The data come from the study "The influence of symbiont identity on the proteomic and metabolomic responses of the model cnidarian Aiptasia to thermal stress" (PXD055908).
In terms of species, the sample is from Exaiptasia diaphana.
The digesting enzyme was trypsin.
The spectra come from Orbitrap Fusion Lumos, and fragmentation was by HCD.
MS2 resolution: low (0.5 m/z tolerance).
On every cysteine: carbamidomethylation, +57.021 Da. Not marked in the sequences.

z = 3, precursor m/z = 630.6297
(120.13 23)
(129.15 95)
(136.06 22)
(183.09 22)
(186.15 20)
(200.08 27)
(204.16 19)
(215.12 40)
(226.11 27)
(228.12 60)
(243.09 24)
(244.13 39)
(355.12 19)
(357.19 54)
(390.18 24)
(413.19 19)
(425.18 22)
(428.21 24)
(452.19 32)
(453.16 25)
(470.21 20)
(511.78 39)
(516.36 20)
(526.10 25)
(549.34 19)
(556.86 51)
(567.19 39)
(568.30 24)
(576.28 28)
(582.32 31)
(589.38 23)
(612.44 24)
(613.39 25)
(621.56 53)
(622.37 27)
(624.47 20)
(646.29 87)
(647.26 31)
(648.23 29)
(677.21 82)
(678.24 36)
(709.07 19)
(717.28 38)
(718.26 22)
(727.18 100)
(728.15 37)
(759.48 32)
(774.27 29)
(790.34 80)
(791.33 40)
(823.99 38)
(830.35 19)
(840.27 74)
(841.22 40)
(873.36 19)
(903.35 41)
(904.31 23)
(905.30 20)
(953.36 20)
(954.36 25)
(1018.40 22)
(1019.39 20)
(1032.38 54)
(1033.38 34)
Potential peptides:
#1 DKETGKDYLLCDYNR (confidence 99%)
Modified residues: only the fixed ones | Formula: C80H124N22O29S | Calculated monoisotopic mass: 1888.8625 Da | Error: +2.5 ppm | Bond coverage: 9 of 14 | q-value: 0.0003 | Stretches of unproven order: D1-K2, G5-D7, Y13-R15
Fragment annotation: 136.06 -> imm Y | 226.11 -> b2-18 | 244.13 -> b2 | 355.12 -> b3-18 | 452.19 -> y3 | 526.10 -> b9^2 | 567.19 -> y4 | 582.32 -> b10^2 | 709.07 -> y11^2 | 727.18 -> y5 | 728.15 -> y5 M+1 | 759.48 -> y12^2 | 774.27 -> b7 | 823.99 -> y13^2 | 840.27 -> y6 | 841.22 -> y6 M+1 | 953.36 -> y7